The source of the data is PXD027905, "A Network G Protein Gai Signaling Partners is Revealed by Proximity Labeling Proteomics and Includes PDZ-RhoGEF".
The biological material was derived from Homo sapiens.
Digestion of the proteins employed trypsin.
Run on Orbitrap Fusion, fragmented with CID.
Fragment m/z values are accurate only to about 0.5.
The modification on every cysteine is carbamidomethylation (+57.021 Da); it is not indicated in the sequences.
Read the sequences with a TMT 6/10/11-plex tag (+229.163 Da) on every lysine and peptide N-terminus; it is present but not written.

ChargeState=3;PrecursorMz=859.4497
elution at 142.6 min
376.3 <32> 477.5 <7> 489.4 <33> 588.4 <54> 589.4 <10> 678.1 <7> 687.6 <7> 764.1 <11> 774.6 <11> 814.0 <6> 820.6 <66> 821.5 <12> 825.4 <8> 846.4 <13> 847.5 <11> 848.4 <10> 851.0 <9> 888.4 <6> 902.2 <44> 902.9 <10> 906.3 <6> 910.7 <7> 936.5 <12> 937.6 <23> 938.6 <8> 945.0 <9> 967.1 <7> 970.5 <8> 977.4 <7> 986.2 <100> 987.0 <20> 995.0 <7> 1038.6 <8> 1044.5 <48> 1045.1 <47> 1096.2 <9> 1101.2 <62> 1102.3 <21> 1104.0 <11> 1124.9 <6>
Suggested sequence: MEQMVFCQDQIYSVVLK (prob. 0.99)
PTMs: only the fixed ones
Molecular formula: C109[13C]8H188N24[15N]2O32S3
Explained intensity: 67%
Bond coverage: 7 of 16
Source protein: Interferon-induced GTP-binding protein Mx2 (MX2, P20592)
Residues: 574-590
Measured neutral mass: 2575.327 Da
Residues whose order the peaks leave open: M1-Q10
Assigned peaks: y(1) 376.3, y(2) 489.4, y(3) 588.4, y(4) 687.6, y(5) 774.6, y(6) 937.6, b(10)++ 764.1, b(11)++ 820.6, b(12)++ 902.2, b(14)++ 995.0, b(16)++ 1101.2, b(13)-H2O++ 936.5, b(14)-H2O++ 986.2, b(15)++ or y(15)++ 1044.5, y(3) iso1 589.4, y(6) iso1 938.6